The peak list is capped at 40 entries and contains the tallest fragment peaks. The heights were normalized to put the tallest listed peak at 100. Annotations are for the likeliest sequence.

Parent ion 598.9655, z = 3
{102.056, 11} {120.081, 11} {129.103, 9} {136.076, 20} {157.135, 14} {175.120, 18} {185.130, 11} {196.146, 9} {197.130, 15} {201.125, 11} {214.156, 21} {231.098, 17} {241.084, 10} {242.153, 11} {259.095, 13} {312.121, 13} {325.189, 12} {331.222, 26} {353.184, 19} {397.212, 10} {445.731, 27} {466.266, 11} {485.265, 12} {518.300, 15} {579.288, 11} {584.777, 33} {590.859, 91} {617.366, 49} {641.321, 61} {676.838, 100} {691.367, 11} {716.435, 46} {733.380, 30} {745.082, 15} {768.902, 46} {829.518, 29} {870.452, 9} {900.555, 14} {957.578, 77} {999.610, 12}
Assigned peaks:
175.120	y1
331.222	y2
445.731	y7 2+
584.777	y9 2+
641.321	y10 2+
676.838	y11 2+
733.380	y12 2+
768.902	y13 2+
259.095	b2
241.084	b2-H2O
312.121	b3-H2O
102.056	a1
231.098	a2
157.135	internal AL-CO
185.130	internal AL
136.076	imm(Y)
Possible peptides:
  EEALALYDMEAIDRR, almost certain, 99%
Modified residues: none; Measured neutral mass: 1793.875 Da
Further peaks fit a co-eluting peptide: QLGALVVTELR, charge 2, m/z 599.87; its peaks: b2 242.153, y4 518.300, y5 617.366, y6 716.435, y7 829.518, y8 900.555, y9 957.578

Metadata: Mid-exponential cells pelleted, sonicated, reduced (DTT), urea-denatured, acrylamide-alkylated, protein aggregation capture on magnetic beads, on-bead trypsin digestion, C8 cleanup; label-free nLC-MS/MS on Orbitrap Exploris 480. Peptides were generated by digestion with trypsin. Instrument and fragmentation method: Orbitrap Exploris 480, HCD.